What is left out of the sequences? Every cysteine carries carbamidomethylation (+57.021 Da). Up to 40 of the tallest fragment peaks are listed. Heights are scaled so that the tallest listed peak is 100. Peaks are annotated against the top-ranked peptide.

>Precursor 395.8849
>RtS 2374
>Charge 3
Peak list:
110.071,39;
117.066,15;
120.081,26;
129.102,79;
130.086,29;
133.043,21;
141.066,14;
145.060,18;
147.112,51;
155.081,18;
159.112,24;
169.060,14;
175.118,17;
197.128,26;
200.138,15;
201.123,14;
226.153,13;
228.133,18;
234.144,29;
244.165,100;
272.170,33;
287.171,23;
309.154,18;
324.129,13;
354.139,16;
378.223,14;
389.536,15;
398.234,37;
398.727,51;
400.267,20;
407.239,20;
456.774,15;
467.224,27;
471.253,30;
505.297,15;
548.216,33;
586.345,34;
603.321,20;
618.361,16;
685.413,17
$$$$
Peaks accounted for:
- y1 +R, 175.118
- y2 +P, 272.170
- y3 +K, 400.267
- y4 +W, 586.345
- y5 +V, 685.413
- y6++ +Q, 407.239
- y7++ +V, 456.774
- y6-NH3++, 398.727
- b2-H2O, 169.060
Peptide call: EGSVQVWKPR
Chance of being right: 0.99
Formula: C53H84N16O15
Monoisotopic mass: 1184.6302 Da
Bonds covered: 7 of 9
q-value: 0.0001
Observed mass: 1184.633 Da
Order not fixed by the main ion series: E1-S3

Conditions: The sample under study is from Marchantia polymorpha. Sample details: run type: fraction series; material: thallus with rhizoids; pooled conditions: Tak-1, Tak-2, Mpfer-1, Mpmri-1; extract: strong cation exchange fractionation; fraction: SCX fraction 8. The protease here was trypsin. Fragment spectra were generated by HCD and measured on Q Exactive Plus.